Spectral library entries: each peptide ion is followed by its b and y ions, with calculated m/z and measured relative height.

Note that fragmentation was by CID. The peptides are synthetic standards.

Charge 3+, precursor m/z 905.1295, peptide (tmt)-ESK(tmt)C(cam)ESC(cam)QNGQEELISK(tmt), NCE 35
345.242	2	y4++
359.213	6	b1
376.276	13	y1
402.255	2	b3++
446.245	4	b2
463.308	51	y2
482.270	6	b4++
546.792	17	b5++
576.392	45	y3
590.308	6	b6++
670.323	17	b7++
687.875	2	y10++
689.476	38	y4
734.352	30	b8++
767.890	6	y11++
791.374	21	b9++
803.503	9	b3
811.406	8	y12++
818.518	40	y5
819.884	30	b10++
875.928	51	y13++
883.914	100	b11++
947.561	25	y6
948.435	62	b12++
963.533	2	b4
1012.956	72	b13++
1069.498	62	b14++
1075.620	8	y7
1092.576	2	b5
1126.040	6	b15++
1132.641	17	y8
1134.572	6	y15++
1169.556	32	b16++
1179.608	8	b6
1246.684	17	y9
1339.639	2	b7
1374.743	2	y10
1581.740	4	b9
1621.805	8	y12
1638.762	4	b10
1750.848	2	y13

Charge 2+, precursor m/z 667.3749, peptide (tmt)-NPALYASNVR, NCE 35
274.187	1	y2
344.213	49	b1
388.230	1	y3
441.266	5	b2
475.262	3	y4
495.772	3	y9++
512.303	12	b3
546.299	8	y5
625.387	27	b4
709.363	15	y6
788.450	15	b5
822.447	11	y7
859.488	11	b6
893.484	5	y8
946.520	4	b7
990.537	100	y9
1060.562	8	b8
1159.631	7	b9

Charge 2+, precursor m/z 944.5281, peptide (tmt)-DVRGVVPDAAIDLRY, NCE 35
345.197	2	b1
451.266	35	y3
534.306	1	b8++
600.367	1	b3
719.399	4	b12++
722.899	11	y13++
756.457	1	b5
772.433	100	y14++
775.941	1	b13++
821.452	31	y7
853.991	9	b14++
855.525	3	b6
1033.531	4	y9
1067.605	26	b8
1288.690	4	y12
1437.790	30	b12

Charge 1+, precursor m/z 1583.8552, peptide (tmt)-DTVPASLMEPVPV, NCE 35
446.245	2	b2
545.313	17	b3
642.366	2	b4
713.403	8	b5
800.435	11	b6
913.519	19	b7
1039.549	7	y10
1044.560	31	b8
1173.602	100	b9
1270.655	16	b10
1369.724	75	b11
1466.776	2	b12

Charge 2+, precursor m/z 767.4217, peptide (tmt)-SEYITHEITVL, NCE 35
446.245	6	b2
480.753	9	b6++
545.274	63	b7++
601.816	69	b8++
609.308	46	b3
652.340	71	b9++
701.874	100	b10++
711.404	23	y6
722.392	9	b4
823.440	3	b5
960.499	6	b6
1088.599	3	y9
1089.541	3	b7
1202.625	3	b8
1217.641	6	y10

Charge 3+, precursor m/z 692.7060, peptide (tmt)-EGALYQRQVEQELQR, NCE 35
303.178	3	y2
359.213	9	b1
416.262	23	y3
487.271	10	b3
515.270	3	y8++
524.293	27	b7++
545.304	9	y4
588.322	10	b8++
593.320	4	y9++
600.355	31	b4
637.856	26	b9++
657.350	15	y10++
673.363	39	y5
702.378	31	b10++
738.881	5	y11++
763.419	17	b5
766.407	22	b11++
795.423	5	y12++
802.405	15	y6
830.942	100	y13++
859.453	39	y14++
887.470	40	b13++
891.477	13	b6
901.474	13	y7
951.500	49	b14++
1029.532	13	y8
1274.705	1	b9
1403.748	1	b10

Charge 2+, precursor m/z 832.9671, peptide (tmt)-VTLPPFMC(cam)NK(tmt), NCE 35
329.239	12	b1
376.276	2	y1
430.286	25	b2
490.319	2	y2
513.259	1	y6++
543.370	40	b3
561.786	19	y7++
640.423	2	b4
650.349	5	y3
781.390	4	y4
884.544	2	b6
928.458	3	y5
1015.585	2	b7
1025.511	10	y6
1122.564	100	y7
1235.648	7	y8
1289.658	1	b9
1336.695	13	y9

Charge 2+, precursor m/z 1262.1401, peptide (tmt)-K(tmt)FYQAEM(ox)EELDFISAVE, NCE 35
518.282	1	y5
587.428	4	b1
734.497	3	b2
751.392	6	b8++
815.913	15	b9++
872.455	20	b10++
929.969	76	b11++
1003.503	100	b12++
1022.504	1	y9
1025.618	9	b4
1060.045	49	b13++
1096.656	7	b5
1103.561	29	b14++
1139.079	27	b15++
1151.547	1	y10
1188.614	26	b16++
1225.698	12	b6
1372.734	3	b7
1501.776	5	b8
1630.819	5	b9
1743.903	5	b10
1858.930	6	b11

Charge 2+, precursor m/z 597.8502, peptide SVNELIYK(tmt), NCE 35
301.151	1	b3
376.276	58	y1
430.193	5	b4
447.779	2	y5++
504.800	9	y6++
539.339	100	y2
543.277	22	b5
554.334	4	y7++
652.423	34	y3
656.361	42	b6
765.507	9	y4
819.425	28	b7
894.550	1	y5

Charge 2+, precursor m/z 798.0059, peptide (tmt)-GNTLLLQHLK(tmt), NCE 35
376.276	93	y1
401.235	11	b2
489.360	79	y2
490.826	11	y6++
502.282	25	b3
547.368	4	y7++
553.830	11	b8++
597.892	7	y8++
610.372	11	b9++
615.366	57	b4
626.419	100	y3
654.914	7	y9++
728.450	86	b5
754.477	50	y4
841.534	68	b6
867.561	61	y5
969.593	89	b7
980.645	54	y6
1093.729	25	y7
1106.652	57	b8
1194.777	11	y8
1219.736	54	b9
1308.820	7	y9

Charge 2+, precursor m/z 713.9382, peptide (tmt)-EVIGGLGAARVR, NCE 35
274.187	8	y2
315.196	2	y6++
359.213	83	b1
371.738	2	y7++
400.248	11	y8++
430.288	23	y3
458.281	95	b2
485.301	6	y10++
501.326	8	y4
534.835	100	y11++
571.365	76	b3
572.363	20	y5
577.348	66	b10++
626.882	60	b11++
628.387	52	b4
629.384	42	y6
685.408	61	b5
742.468	11	y7
798.492	36	b6
799.490	25	y8
855.514	24	b7
856.511	65	y9
926.551	22	b8
969.595	41	y10
997.588	17	b9
1068.664	47	y11
1153.689	25	b10
1252.757	51	b11